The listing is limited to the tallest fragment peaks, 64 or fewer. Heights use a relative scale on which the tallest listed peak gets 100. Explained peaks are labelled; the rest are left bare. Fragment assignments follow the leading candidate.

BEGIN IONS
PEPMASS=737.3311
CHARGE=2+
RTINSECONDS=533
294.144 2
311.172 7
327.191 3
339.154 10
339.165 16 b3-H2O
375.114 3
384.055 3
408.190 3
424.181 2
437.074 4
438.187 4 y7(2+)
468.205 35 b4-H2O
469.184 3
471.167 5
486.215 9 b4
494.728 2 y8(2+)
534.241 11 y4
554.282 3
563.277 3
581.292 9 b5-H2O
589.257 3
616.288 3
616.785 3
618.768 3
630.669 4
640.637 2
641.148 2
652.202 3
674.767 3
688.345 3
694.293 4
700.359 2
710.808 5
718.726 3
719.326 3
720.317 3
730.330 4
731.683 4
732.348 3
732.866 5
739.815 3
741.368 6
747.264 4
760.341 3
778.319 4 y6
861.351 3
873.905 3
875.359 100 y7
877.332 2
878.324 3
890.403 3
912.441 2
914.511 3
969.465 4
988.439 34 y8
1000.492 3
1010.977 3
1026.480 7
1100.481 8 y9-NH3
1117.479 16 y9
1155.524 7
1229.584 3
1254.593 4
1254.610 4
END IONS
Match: E[Carbamidomethyl]GLELPEDEEEK [15%]; else [Carbamidomethyl]-EGLELPEDEEEK [10%]
Observed mass: 1472.648 Da

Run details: The analysed material came from Mus musculus. Experimental condition: method: nanoLC-MS/MS, timsTOF Pro. Enzyme: trypsin.